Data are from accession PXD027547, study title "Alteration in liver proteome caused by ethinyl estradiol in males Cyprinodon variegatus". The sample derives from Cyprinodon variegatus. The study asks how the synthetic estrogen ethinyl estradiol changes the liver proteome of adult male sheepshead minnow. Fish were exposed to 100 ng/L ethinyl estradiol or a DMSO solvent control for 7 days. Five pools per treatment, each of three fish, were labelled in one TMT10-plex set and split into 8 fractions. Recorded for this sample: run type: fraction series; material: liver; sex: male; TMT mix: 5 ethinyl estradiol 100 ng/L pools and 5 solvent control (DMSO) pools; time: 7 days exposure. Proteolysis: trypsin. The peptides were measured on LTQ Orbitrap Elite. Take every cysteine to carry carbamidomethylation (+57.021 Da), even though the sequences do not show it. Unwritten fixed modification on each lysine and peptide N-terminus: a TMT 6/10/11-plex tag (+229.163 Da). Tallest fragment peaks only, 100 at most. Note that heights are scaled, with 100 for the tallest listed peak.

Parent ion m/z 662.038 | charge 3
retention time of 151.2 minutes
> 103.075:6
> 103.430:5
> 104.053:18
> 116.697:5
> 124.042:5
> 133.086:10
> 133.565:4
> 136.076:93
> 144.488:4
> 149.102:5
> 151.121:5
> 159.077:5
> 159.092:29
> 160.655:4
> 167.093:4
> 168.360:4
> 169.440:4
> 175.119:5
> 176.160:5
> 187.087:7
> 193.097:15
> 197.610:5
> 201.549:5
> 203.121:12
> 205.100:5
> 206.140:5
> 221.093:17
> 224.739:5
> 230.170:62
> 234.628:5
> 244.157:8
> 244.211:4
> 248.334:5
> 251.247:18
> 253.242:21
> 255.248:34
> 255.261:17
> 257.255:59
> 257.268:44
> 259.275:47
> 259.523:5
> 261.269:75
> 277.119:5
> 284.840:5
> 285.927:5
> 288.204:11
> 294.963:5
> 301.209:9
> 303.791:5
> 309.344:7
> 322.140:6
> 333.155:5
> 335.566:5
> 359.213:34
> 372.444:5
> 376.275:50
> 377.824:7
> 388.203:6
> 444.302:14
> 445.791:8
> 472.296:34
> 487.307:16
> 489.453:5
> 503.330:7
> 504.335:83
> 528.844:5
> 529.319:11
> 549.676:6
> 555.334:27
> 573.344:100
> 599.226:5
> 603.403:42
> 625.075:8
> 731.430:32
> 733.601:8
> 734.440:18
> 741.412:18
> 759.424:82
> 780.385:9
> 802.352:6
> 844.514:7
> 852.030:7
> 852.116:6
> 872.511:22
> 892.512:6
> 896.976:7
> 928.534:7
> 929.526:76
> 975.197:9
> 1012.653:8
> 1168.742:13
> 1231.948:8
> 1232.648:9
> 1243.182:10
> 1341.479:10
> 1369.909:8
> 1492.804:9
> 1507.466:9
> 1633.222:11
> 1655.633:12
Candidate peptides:
  EITWLGYGTMVQK, 0.99
Molecular formula: C86[13C]8H148N18[15N]2O24S | Backbone bonds with an ion: 11 of 12 | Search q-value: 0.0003 | Measured neutral mass: 1983.092 Da
Marked peaks:
ion	m/z
Imm-M	104.053
Imm-Y	136.076
internal GT	159.077
Imm-W	159.092
internal GY-CO	193.097
internal GY	221.093
cleaved tag	230.170
y2-NH3²⁺	244.157
internal YGT	322.140
b1	359.213
y1	376.275
a2	444.302
b2	472.296
y2-NH3	487.307
y2	504.335
b3-H2O	555.334
b3	573.344
y3	603.403
a4	731.430
y4	734.440
b4-H2O	741.412
b4	759.424
a5	844.514
b5	872.511
y6	892.512
b6	929.526
b9-H2O	1232.648